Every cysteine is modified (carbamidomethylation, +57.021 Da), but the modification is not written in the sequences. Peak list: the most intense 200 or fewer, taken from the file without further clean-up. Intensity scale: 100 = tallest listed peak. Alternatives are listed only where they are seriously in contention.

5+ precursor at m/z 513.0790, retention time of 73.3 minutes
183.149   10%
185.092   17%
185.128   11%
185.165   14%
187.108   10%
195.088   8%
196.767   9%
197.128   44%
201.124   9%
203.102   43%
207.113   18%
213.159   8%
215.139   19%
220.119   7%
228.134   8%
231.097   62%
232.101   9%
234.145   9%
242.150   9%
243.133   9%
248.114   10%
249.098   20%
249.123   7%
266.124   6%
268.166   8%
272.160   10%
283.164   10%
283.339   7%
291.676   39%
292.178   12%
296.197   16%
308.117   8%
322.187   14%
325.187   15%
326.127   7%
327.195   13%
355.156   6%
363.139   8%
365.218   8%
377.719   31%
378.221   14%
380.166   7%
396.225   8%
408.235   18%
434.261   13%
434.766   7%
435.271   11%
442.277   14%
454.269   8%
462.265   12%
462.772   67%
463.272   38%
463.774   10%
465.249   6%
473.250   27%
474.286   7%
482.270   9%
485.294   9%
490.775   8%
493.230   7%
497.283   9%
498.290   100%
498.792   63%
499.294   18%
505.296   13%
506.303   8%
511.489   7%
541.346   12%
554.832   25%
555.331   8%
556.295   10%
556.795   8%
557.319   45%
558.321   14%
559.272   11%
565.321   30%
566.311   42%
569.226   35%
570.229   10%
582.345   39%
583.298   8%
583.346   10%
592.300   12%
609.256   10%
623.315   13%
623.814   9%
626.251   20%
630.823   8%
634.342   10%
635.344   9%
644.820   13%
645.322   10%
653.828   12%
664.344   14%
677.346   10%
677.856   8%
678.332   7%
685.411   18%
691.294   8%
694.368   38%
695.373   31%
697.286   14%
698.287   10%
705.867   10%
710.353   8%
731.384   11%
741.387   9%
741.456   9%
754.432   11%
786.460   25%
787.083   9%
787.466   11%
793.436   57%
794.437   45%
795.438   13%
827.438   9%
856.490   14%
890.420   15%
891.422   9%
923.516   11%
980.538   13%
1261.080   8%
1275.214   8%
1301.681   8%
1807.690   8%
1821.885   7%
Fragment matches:
m/z 242.15: IAG internal
m/z 248.11: b2-H2O+
m/z 249.10: b2-NH3+
m/z 266.12: b2+
m/z 272.16: GLT internal
m/z 283.16: y5-NH3++
m/z 291.68: y5++
m/z 292.18: y5++ iso1
m/z 296.20: PVV internal
m/z 327.20: y6++
m/z 355.16: b7++
m/z 363.14: b3-NH3+
m/z 377.72: y7++
m/z 378.22: y7++ iso1
m/z 380.17: b3+
m/z 408.24: PPGR internal
m/z 434.26: y8++
m/z 434.77: y8++ iso1
m/z 462.77: y9++
m/z 463.27: y9++ iso1
m/z 463.77: y9++ iso2
m/z 485.29: y4+
m/z 498.29: y10++
m/z 498.79: y10++ iso1
m/z 499.29: y10++ iso2
m/z 554.83: y11++
m/z 555.33: y11++ iso1
m/z 565.32: y5-NH3+
m/z 582.35: y5+
m/z 583.35: y5+ iso1
m/z 644.82: b13-H2O++
m/z 645.32: b13-H2O++ iso1
m/z 653.83: b13++
m/z 691.29: b7-H2O+
m/z 754.43: y7+
Plausible peptides:
1. QHNSGANSKPVVSFIAGLTAPPGRR - 90%
Molecular formula: C111H181N37O33
Precursor mass error: -1.4 ppm
Cleavages seen: 12 of 24
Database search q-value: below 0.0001
Species: Dicentrarchus labrax
Order not fixed by the main ion series: Q1-H2, S4-N7, S8-S13, P22-R25

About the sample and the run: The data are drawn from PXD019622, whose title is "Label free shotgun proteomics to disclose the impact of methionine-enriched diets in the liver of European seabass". The specimen is from Dicentrarchus labrax. Experimental condition: material: liver; time: 85 days of feeding. Protease for the digest: trypsin. What were the spectra measured on? Q Exactive.